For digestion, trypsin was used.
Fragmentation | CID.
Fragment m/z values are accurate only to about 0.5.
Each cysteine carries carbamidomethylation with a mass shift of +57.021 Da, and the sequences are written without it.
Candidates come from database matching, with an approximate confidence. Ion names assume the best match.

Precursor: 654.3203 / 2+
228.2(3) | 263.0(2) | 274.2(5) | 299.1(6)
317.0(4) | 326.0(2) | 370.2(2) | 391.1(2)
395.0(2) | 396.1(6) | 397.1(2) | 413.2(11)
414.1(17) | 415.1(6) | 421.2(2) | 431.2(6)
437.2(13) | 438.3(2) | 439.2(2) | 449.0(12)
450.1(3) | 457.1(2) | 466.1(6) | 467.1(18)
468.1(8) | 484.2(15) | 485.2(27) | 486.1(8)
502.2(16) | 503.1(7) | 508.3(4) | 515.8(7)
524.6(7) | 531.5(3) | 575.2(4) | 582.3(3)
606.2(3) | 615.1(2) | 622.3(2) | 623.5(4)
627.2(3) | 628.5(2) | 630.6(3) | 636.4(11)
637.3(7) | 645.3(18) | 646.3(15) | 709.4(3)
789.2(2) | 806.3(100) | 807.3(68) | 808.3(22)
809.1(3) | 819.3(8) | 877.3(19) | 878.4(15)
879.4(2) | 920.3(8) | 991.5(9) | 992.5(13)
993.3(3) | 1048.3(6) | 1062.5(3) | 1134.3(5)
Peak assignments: 806.3 is y7 | 485.2 is b6-NH3 | 877.3 is y8 | 645.3 is precursor-H2O++ | 414.1 is b5-NH3 | 502.2 is b6 | 484.2 is b6-H2O | 437.2 is y3 | 413.2 is b5-H2O | 991.5 is y9 | 486.1 is b6-NH3 isotope | 503.1 is b6 isotope | 299.1 is b4-H2O | 415.1 is b5-NH3 isotope | 431.2 is b5 | 274.2 is y2 | 317.0 is b4 | 575.2 is y11++ | 508.3 is y4 | 1062.5 is y10 | 709.4 is y6 | 228.2 is b3-H2O | 582.3 is b7-NH3 | 622.3 is y5 | 439.2 is y8++ | 438.3 is y3 isotope
Interpretation: TGSANAPSNAYVR
Confidence: 99%
PTMs: none
Precursor mass error: -0.4 ppm
Intensity explained: 52%
Cleavages seen: 10 of 12
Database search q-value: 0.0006
Order not fixed by the main ion series: T1-G2, V12-R13